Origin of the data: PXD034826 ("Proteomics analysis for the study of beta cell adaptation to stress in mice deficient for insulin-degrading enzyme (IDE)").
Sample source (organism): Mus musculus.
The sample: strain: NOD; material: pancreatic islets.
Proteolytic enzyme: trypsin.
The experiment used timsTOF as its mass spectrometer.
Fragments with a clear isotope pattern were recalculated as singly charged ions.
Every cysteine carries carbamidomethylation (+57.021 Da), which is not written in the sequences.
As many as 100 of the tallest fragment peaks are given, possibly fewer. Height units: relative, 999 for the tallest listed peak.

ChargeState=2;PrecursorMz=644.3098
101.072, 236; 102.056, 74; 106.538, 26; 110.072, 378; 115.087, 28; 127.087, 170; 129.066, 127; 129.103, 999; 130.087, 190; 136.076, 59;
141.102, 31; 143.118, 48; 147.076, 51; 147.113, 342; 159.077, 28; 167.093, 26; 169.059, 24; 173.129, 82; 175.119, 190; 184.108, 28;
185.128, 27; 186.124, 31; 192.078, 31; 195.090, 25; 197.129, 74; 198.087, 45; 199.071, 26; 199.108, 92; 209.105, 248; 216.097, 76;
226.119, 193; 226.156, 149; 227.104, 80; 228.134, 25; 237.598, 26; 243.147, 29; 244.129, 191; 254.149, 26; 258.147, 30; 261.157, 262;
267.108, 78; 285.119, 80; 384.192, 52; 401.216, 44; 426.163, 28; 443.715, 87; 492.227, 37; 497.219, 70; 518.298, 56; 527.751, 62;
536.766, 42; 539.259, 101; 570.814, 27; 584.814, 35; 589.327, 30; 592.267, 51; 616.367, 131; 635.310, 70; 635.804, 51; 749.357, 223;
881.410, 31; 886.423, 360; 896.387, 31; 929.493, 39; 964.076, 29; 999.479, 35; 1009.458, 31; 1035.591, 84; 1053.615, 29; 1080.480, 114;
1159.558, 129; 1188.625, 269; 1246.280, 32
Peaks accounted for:
ion	m/z
y1	147.113
y2	261.157
y5	589.327
y6	749.357
y7	886.423
y7^2	443.715
y9^2	536.766
y10	1159.558
b2	129.066
b3	216.097
b6	539.259
y1-18	129.103
y1-17	130.087
y2-18	243.147
y2-17	244.129
b3-18	198.087
b4-18	285.119
b5-18	384.192
b10-18	1009.458
a2	101.072
precursor-18^2	635.310
precursor-17^2	635.804
int(AS)	159.077
int(LN)	228.134
immonium H	110.072
Peptide call: GASSVHCQSLNK
Conf.: 99%
PTMs: only the fixed ones
Molecular formula: C51H86N18O19S
Error: +1.0 ppm
Matched intensity: 57%
Protein match: Complement component receptor 1-like protein (Cr1l, Q64735)
Protein positions: 317-328
Species: Mus musculus
Neutral mass: 1286.605 Da